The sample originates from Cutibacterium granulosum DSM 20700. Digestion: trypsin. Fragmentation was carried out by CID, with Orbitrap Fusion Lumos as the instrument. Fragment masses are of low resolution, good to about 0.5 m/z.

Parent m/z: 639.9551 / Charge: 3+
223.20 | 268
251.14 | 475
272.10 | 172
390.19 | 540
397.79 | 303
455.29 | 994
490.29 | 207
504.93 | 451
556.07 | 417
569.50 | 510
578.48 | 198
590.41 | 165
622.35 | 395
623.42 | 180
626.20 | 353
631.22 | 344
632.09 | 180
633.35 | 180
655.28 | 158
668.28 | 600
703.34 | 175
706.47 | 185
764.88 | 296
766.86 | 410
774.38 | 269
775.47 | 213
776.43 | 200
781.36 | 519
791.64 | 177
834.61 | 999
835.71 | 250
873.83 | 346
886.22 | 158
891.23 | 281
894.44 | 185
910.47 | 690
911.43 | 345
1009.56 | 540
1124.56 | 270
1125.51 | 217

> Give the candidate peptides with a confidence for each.
1. HLSMMGHDVEIYDAGDK [99%]

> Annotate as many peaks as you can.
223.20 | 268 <a2>
251.14 | 475 <b2>
272.10 | 172 <unknown>
390.19 | 540 <y4>
397.79 | 303 <b7++>
455.29 | 994 <b8++>
490.29 | 207 <unknown>
504.93 | 451 <b9++>
556.07 | 417 <unknown>
569.50 | 510 <b10++>
578.48 | 198 <unknown>
590.41 | 165 <unknown>
622.35 | 395 <unknown>
623.42 | 180 <unknown>
626.20 | 353 <b11++>
631.22 | 344 <y11++>
632.09 | 180 <unknown>
633.35 | 180 <unknown>
655.28 | 158 <unknown>
668.28 | 600 <y6>
703.34 | 175 <unknown>
706.47 | 185 <unknown>
764.88 | 296 <b13++>
766.86 | 410 <unknown>
774.38 | 269 <unknown>
775.47 | 213 <unknown>
776.43 | 200 <unknown>
781.36 | 519 <y7>
791.64 | 177 <unknown>
834.61 | 999 <y15++>
835.71 | 250 <unknown>
873.83 | 346 <unknown>
886.22 | 158 <b16++>
891.23 | 281 <y16++>
894.44 | 185 <unknown>
910.47 | 690 <y8>
911.43 | 345 <y8 isotope>
1009.56 | 540 <y9>
1124.56 | 270 <y10>
1125.51 | 217 <y10 isotope>

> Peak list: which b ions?
b2, b7, b8, b9, b10, b11, b13 and b16.

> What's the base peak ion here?
The ion y15++ gives the peak at m/z 834.61; it corresponds to the last 15 residues (SMMGHDVEIYDAGDK), charge 2+.